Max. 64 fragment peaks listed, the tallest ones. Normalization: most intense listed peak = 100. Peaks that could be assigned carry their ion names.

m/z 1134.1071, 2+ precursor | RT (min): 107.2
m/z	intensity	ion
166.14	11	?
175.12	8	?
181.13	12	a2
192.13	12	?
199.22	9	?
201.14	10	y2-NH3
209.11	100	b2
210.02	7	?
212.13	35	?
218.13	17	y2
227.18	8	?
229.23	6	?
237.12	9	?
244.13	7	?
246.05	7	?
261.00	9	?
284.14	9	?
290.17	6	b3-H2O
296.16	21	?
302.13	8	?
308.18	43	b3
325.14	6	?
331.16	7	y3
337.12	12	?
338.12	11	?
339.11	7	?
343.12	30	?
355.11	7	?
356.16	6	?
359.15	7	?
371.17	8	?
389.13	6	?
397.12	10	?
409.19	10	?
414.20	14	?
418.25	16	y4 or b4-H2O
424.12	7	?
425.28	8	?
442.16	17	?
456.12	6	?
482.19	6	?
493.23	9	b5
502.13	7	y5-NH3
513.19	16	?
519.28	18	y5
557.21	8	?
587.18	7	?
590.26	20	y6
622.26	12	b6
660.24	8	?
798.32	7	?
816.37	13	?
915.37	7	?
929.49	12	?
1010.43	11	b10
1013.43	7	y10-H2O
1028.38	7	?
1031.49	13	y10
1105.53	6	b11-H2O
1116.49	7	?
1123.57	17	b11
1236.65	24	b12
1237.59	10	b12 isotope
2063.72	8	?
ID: AHVKGESTEALLPNMVATSLAK (prob. 0.99)
Mods: none
Chemical formula: C98H167N27O32S
Calculated monoisotopic mass: 2266.1991 Da
Precursor mass error: +0.2 ppm
Matched intensity: 45%
Backbone bonds with an ion: 11 of 21
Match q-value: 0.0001
From protein: Glycine--tRNA ligase beta subunit (glyS, P67031)
Protein positions: 120-141
Taxon: Escherichia coli
Precursor neutral mass: 2266.200 Da
Residues the ladder does not order: A1-H2, K4-G5, S7-A10, P13-V16, T18-S19, A21-K22

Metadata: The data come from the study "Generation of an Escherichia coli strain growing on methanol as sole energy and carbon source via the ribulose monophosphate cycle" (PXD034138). Material from Escherichia coli was analysed. Sample conditions: material: cells. The digestion used trypsin. Spectra from Orbitrap Fusion Lumos. MS2 resolution: low (0.5 m/z tolerance).